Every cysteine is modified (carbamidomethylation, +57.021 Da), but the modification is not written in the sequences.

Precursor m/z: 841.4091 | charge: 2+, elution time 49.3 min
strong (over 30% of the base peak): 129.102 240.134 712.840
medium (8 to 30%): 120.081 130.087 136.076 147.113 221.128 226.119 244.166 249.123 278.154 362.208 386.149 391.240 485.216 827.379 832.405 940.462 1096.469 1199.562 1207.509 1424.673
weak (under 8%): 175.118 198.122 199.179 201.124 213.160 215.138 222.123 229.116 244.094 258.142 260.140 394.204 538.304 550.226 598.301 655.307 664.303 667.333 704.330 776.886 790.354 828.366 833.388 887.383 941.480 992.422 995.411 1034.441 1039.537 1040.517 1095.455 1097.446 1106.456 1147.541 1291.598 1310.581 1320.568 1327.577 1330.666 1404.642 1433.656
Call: EKPQCVLCEFIMK - 0.99
PTMs: only the fixed ones | Chemical formula: C73H120N18O21S3 | Calculated mass: 1680.8038 Da | Error: -0.1 ppm | Explained intensity: 70% | Cleavages seen: 11 of 12 | Source protein: Pulmonary surfactant-associated protein B (PSYICH_LOCUS5570, A0A9P0CT77) | Protein positions: 649-661 | Precursor neutral mass: 1680.804 Da | Order taken from the database: C8-E9
Explained peaks: 147.113 y_1, 278.154 y_2, 391.240 y_3, 538.304 y_4, 827.379 y_6, 940.462 y_7, 1039.537 y_8, 1199.562 y_9, 664.303 y_10^2+, 1424.673 y_11, 712.840 y_11^2+, 776.886 y_12^2+, 258.142 b_2, 1291.598 b_10, 1404.642 b_11, 129.102 y_1-H2O, 130.087 y_1-NH3, 260.140 y_2-H2O, 1310.581 y_10-NH3, 655.307 y_10-H2O^2+, 704.330 y_11-NH3^2+, 240.134 b_2-H2O, 832.405 parent-H2O^2+, 198.122 PQ-CO internal, 213.160 VL internal, 226.119 PQ internal, 386.149 PQC internal, 485.216 PQCV internal, 598.301 PQCVL internal, 120.081 immonium F

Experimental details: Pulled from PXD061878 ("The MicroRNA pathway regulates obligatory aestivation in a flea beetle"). The specimen is from Psylliodes chrysocephalus. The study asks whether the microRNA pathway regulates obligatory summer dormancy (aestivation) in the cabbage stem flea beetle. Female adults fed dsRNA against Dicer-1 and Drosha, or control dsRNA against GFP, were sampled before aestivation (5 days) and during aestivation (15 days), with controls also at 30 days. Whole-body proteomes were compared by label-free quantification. Experimental condition: material: whole body, adult females (pool of 4). Digested with trypsin. Mass spectrometer Q Exactive, fragmentation HCD.